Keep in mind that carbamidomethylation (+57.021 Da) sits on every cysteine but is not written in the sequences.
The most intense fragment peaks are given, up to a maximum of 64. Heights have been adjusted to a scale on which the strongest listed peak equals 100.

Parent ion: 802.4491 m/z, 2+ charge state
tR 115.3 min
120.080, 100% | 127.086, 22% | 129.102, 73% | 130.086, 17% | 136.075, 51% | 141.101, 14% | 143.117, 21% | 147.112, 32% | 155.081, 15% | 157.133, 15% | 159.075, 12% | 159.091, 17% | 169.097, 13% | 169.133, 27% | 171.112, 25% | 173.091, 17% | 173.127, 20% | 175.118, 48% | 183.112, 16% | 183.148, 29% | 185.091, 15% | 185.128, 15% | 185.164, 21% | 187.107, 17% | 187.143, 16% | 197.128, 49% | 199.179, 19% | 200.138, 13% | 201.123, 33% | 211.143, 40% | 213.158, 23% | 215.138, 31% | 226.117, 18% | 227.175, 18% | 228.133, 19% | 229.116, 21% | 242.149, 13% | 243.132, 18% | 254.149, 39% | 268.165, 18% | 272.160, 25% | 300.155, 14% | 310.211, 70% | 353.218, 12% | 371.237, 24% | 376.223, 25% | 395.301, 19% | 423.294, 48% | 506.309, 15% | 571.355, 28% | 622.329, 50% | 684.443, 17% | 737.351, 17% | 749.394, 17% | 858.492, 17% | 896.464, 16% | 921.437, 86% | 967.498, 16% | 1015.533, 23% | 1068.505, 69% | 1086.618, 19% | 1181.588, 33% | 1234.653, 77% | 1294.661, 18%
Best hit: LPVLLFPSDQFATR, 99%
Modifications: none
Share of listed intensity explained: 35%
Bonds covered: 8 of 13
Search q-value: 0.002
Neutral mass: 1602.884 Da
Peak identities:
mz,ion
120.080,imm F
175.118,y1
183.148,a2
211.143,b2
310.211,b3
395.301,a4
423.294,b4
622.329,y5
737.351,y6
921.437,y8
1068.505,y9
1181.588,y10
1294.661,y11

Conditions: Proteins were proteolysed with trypsin. Fragment spectra were generated by HCD and measured on Q Exactive Plus.